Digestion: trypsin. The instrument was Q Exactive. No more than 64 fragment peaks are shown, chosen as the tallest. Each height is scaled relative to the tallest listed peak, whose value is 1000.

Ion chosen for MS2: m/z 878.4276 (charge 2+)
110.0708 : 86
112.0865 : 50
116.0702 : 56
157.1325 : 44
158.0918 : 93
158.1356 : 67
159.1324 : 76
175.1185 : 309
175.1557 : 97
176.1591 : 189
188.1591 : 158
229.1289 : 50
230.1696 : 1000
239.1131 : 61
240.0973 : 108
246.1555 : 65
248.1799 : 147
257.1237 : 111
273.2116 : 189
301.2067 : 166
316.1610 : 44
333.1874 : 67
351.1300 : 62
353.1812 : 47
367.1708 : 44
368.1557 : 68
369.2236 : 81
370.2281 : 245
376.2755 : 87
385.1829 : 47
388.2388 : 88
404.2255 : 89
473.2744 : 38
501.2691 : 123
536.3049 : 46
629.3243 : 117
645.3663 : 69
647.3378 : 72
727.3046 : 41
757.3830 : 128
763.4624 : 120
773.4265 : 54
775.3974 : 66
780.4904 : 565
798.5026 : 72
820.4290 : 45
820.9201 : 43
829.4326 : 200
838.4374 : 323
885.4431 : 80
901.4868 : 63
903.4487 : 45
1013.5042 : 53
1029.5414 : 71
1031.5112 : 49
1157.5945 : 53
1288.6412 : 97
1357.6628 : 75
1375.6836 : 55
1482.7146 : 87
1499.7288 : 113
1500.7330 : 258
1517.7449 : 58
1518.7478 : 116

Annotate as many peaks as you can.
| m/z | ion |
|---|---|
| 175.1185 | y1 |
| 246.1555 | y2 |
| 333.1874 | y3 |
| 404.2255 | y4 |
| 645.3663 | y6 |
| 773.4265 | y7 |
| 901.4868 | y8 |
| 1029.5414 | y9 |
| 1157.5945 | y10 |
| 1288.6412 | y11 |
| 301.2067 | b1 |
| 727.3046 | b4 |
| 158.0918 | y1-NH3 |
| 229.1289 | y2-NH3 |
| 316.1610 | y3-NH3 |
| 1357.6628 | y12-H3PO4 |
| 370.2281 | b2-H3PO4 |
| 501.2691 | b3-H3PO4 |
| 629.3243 | b4-H3PO4 |
| 757.3830 | b5-H3PO4 |
| 885.4431 | b6-H3PO4 |
| 1013.5042 | b7-H3PO4 |
| 273.2116 | a1 |
| 829.4326 | prec-H3PO4++ |
| 385.1829 | internal QQQ |
| 112.0865 | R-NH3 immonium |
| 230.1696 | intact tag |

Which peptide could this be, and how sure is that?
* [TMT6plex]-AS[Phospho]MQQQQQLASAR [0.99]

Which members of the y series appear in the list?
y1, y2, y3, y4, y6, y7, y8, y9, y10 and y11.

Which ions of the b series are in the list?
b1 and b4.